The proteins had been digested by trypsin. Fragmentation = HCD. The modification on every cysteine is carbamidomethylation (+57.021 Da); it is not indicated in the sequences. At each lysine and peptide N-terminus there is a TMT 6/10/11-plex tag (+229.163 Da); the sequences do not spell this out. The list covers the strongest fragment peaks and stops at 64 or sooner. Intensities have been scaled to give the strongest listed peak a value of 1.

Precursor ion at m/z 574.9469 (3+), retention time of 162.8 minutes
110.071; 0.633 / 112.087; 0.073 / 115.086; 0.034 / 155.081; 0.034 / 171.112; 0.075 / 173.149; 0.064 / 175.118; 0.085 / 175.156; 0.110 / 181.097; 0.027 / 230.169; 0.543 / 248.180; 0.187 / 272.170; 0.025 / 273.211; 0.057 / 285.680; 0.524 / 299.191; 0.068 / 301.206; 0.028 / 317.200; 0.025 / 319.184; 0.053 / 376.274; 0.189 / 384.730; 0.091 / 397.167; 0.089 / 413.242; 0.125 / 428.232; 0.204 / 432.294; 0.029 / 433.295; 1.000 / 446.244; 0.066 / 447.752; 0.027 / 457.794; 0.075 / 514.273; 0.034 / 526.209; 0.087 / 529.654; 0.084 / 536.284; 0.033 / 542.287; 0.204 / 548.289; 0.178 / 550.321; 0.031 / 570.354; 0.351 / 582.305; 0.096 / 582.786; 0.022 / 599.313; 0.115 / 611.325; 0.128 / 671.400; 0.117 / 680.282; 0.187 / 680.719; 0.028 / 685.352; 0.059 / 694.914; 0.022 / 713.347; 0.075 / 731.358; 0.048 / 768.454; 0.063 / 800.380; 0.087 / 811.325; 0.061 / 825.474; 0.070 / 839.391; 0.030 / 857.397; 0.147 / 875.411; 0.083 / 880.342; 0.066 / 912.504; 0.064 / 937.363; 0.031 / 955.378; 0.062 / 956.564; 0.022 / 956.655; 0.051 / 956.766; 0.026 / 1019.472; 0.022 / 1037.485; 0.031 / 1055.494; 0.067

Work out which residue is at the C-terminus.
Lysine [K].

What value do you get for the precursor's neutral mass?
(m/z − 1.00728) × 3 = 1721.819 Da.

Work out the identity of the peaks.
376.274 = y1, 433.295 = y2, 570.354 = y3, 285.680 = y3^2+, 671.400 = y4, 768.454 = y5, 384.730 = y5^2+, 825.474 = y6, 413.242 = y6^2+, 912.504 = y7, 599.313 = y10^2+, 397.167 = b1, 526.209 = b2, 680.282 = b4, 811.325 = b5, 955.378 = b7, 447.752 = y7-18^2+, 428.232 = b2-98, 582.305 = b4-98, 713.347 = b5-98, 800.380 = b6-98, 880.342 = b6-18, 857.397 = b7-98, 937.363 = b7-18, 1055.494 = b9-98, 542.287 = p-98^3+, 155.081 = PG internal, 110.071 = immonium H, 230.169 = intact tag

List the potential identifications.
* S[Phospho]EPGMSGPTHGK [99%]

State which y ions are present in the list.
y1, y2, y3, y4, y5, y6, y7 and y10.

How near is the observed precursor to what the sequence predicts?
The theoretical m/z is 574.9477, which gives an error of -1.4 ppm.

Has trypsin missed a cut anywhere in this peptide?
No missed sites.